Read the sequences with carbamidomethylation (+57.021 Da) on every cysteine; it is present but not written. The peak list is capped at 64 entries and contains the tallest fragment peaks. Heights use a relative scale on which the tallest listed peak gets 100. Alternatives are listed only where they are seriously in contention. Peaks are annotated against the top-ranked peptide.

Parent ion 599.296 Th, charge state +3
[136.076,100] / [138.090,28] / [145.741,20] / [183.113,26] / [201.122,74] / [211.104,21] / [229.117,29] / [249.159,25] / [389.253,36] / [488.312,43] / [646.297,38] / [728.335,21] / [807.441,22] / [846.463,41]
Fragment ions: 136.076 is Imm-Y; 201.122 is a2; 211.104 is b2-H2O; 229.117 is b2; 389.253 is y3; 488.312 is y4; 846.463 is y7
Proposed sequence: EVLYSDNEDDKVITR (confidence 90%)
Monoisotopic mass: 1794.8636 Da | Explained intensity: 66% | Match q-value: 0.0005 | Protein match: Valine--tRNA ligase (valS, Q97S45) | Position in protein: 658-672 | Organism: Streptococcus pneumoniae | Observed mass: 1794.866 Da | Order taken from the database: E1-V2, L3-E8, D9-K11, I13-R15

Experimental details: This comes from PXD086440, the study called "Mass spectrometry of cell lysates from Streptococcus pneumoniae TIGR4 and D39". Species in the dataset: Streptococcus pneumoniae TIGR4 and Streptococcus pneumoniae D39. Cleaved with trypsin. For these measurements the instrument was Q Exactive HF.